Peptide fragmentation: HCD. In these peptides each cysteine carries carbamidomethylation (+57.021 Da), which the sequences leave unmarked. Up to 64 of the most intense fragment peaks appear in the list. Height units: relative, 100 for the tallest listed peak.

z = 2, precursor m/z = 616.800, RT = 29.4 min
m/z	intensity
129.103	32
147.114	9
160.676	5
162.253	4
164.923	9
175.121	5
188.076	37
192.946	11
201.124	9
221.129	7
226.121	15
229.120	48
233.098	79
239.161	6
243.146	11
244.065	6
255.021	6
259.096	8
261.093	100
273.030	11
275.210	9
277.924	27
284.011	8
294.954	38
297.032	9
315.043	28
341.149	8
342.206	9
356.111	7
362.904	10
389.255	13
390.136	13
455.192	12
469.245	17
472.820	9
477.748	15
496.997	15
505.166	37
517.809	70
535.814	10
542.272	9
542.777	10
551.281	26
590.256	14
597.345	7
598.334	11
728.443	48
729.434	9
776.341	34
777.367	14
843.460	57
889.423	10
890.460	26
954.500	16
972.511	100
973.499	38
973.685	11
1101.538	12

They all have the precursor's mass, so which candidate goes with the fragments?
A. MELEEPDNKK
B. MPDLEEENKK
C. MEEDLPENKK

Candidate C, MEEDLPENKK.

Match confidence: 0.99
Matched peaks: 261.093 b2; 972.511 y8; 233.098 a2; 843.460 y7; 229.120 internal DL; 728.443 y6; 505.166 b4; 129.103 y1-H2O; 551.281 y9++; 469.245 internal PENK; 954.500 y8-H2O; 477.748 y8-H2O++; 389.255 y3; 390.136 b3; 1101.538 y9; 598.334 y5-NH3; 243.146 internal NK; 542.777 y9-H2O++ iso1; 201.124 internal DL-CO; 147.114 y1; 542.272 y9-H2O++; 275.210 y2; 341.149 internal PEN; 259.096 internal EE; 597.345 y5-H2O